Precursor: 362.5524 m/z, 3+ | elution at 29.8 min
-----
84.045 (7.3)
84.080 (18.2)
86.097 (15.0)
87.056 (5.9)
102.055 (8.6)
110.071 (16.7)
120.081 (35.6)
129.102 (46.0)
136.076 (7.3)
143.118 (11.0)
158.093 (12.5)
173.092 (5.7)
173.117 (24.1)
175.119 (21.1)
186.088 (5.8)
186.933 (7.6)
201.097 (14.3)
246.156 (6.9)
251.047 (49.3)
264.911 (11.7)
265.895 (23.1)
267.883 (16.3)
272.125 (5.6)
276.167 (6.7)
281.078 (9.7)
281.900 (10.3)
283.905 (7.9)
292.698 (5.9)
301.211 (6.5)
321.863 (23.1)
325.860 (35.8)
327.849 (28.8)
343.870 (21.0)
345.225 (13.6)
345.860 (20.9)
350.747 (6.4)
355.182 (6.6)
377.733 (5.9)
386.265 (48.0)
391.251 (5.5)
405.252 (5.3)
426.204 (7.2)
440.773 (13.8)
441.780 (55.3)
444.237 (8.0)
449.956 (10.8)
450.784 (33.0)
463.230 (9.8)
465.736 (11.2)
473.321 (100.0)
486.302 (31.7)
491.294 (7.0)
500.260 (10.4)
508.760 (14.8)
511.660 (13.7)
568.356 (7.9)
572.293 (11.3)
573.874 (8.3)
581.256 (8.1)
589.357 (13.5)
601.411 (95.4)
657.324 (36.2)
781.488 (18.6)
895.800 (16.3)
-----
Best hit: NAEAVKGLRK, very high
Mods: none
Calculated mass: 1084.6353 Da
Matched intensity: 43%
Cleavages seen: 6 of 9
Observed mass: 1084.635 Da
What each peak is: 473.32 = y4, 601.41 = y5, 441.78 = y8-H2O(2+), 386.27 = y7(2+), 129.10 = y1-H2O, 450.78 = y8(2+), 486.30 = y9(2+), 84.08 = imm. K-NH3, 86.10 = imm. L/I, 158.09 = a2, 102.06 = imm. E, 84.05 = imm. E-H2O, 301.21 = y5(2+), 350.75 = y6(2+), 87.06 = a1, 292.70 = y5-NH3(2+), 186.09 = b2, 272.13 = int(AEA)

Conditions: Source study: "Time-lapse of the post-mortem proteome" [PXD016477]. The sample under study is from Mus musculus. This study follows the proteome of the mouse mandible (dentary) through post-mortem time to see which cellular pathways persist or change after death. Dentaries from adult male mice kept at 21 °C after death were collected at 1, 3, 6, 24, 96, 168 and 720 h post-mortem, with three or four dentaries per time point, and compared by label-free spectral counting. Sample conditions: strain: CBB6F1; material: mandible (dentary); genotype: wild type; treatment: post-mortem at 21 °C; time: 24 h post-mortem. Proteolytic enzyme: trypsin. Instrument of acquisition: Q Exactive.